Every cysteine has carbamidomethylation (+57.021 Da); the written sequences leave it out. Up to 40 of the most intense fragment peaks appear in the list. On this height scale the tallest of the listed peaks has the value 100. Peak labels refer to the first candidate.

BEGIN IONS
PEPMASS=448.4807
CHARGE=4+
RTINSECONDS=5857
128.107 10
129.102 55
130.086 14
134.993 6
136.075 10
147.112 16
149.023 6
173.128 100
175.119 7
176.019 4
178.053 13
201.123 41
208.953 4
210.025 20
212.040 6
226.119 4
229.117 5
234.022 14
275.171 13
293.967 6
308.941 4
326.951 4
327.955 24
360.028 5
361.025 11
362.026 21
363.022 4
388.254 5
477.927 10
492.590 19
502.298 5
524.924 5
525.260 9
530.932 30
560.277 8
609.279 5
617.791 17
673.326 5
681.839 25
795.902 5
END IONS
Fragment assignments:
a2	173.128
y1-H2O	129.102
b2	201.123
y14(3+)	530.932
y12(2+)	681.839
y13(3+)	492.590
y1	147.112
y1-NH3	130.086
y12-NH3(2+)	673.326
int(DL)	229.117
y14(2+)	795.902
ID: ISDLTTNLAEEEEKAK, probability 0.90
Modifications: none | Monoisotopic mass: 1789.8945 Da | Error: -0.5 ppm | Share of listed intensity explained: 55% | Cleavages seen: 4 of 15 | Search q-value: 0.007 | Organism: Homo sapiens

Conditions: Organisms in this study: Homo sapiens and Mus musculus. The protein sample was treated with trypsin for digestion. Note that the instrument was Q Exactive.